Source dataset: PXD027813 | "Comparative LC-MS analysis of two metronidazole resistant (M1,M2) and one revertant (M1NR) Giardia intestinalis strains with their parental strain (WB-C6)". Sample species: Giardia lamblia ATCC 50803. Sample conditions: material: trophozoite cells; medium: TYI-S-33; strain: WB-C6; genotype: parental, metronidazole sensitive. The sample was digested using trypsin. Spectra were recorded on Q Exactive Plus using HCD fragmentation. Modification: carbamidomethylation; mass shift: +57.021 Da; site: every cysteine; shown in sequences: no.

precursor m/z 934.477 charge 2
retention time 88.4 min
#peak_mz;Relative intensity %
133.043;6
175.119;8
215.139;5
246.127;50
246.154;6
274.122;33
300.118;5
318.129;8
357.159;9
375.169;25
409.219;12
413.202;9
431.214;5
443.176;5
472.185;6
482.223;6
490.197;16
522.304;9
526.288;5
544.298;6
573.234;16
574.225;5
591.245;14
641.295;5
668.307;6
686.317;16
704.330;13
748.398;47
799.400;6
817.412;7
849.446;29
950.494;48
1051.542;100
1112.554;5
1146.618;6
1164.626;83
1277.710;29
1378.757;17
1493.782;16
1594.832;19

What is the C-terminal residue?
Arginine [R].

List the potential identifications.
CLTDTLLTTTPEIYAR [0.99]

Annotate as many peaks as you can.
133.043 [a1], 175.119 [y1], 215.139 [int LT], 246.127 [a2], 246.154 [y2], 274.122 [b2], 300.118 [int TDT-H2O], 318.129 [int TDT], 357.159 [b3-H2O], 375.169 [b3], 409.219 [y3], 431.214 [int LTDT], 472.185 [b4-H2O], 490.197 [b4], 522.304 [y4], 573.234 [b5-H2O], 591.245 [b5], 686.317 [b6-H2O], 704.330 [b6], 748.398 [y6], 799.400 [b7-H2O], 817.412 [b7], 849.446 [y7], 950.494 [y8], 1051.542 [y9], 1146.618 [y10-H2O], 1164.626 [y10], 1277.710 [y11], 1378.757 [y12], 1493.782 [y13], 1594.832 [y14]

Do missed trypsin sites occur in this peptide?
There are none.

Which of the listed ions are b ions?
b2, b3, b4, b5, b6 and b7.